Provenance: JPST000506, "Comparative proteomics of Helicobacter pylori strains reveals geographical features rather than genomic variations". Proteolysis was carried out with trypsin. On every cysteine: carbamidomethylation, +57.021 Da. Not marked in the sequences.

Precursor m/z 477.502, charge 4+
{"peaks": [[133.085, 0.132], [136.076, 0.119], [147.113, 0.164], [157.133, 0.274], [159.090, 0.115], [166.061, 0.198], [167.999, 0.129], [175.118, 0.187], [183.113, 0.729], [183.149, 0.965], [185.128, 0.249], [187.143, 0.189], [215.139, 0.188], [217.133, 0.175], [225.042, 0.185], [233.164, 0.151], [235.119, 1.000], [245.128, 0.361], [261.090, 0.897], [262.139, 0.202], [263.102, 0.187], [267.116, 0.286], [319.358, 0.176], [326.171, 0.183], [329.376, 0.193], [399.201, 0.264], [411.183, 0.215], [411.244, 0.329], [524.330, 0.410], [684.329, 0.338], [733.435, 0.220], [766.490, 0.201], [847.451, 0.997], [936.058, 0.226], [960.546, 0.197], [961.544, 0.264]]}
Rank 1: MEITLFDPIDAHLHVR [fairly confident]
PTMs: none; Matched intensity: 27%; Protein match: Dihydroorotase (pyrC, P56465); Protein's organism: Helicobacter pylori
Annotated peaks: {"175.118": "y1", "411.244": "y3", "524.330": "y4", "847.451": "y7", "261.090": "b2", "326.171": "DPI internal"}